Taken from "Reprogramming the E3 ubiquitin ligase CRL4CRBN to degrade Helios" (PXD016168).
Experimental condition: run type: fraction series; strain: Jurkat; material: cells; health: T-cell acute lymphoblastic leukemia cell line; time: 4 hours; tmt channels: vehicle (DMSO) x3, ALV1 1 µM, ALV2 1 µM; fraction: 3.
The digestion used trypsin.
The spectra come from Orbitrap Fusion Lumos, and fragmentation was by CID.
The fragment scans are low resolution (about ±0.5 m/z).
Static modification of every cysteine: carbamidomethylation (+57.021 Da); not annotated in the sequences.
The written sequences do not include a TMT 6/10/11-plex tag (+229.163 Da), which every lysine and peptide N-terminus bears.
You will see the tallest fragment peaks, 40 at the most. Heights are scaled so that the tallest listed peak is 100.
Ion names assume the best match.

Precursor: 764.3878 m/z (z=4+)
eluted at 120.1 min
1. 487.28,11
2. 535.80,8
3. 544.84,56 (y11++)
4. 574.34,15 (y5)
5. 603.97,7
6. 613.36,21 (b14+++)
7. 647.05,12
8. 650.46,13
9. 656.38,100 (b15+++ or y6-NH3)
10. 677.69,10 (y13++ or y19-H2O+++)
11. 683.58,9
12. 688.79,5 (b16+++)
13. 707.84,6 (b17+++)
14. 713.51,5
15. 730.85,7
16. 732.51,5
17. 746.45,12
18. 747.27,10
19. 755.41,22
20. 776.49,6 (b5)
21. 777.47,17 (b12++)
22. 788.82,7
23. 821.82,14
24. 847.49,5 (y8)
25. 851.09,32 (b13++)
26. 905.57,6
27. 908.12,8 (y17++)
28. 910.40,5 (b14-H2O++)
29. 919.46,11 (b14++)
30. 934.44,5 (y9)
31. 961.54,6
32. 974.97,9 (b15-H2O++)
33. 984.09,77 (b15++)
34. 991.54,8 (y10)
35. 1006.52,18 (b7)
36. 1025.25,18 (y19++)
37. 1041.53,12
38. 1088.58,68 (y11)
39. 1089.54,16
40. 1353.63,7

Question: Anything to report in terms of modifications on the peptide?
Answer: No, there is none to report.

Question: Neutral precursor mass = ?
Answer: Mass (neutral) 3053.522 Da, computed as (m/z − 1.00728) × 4.

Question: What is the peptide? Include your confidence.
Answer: VDFGQTEPHTVLFHEPGSSSVWVGGR
Est. probability: 99%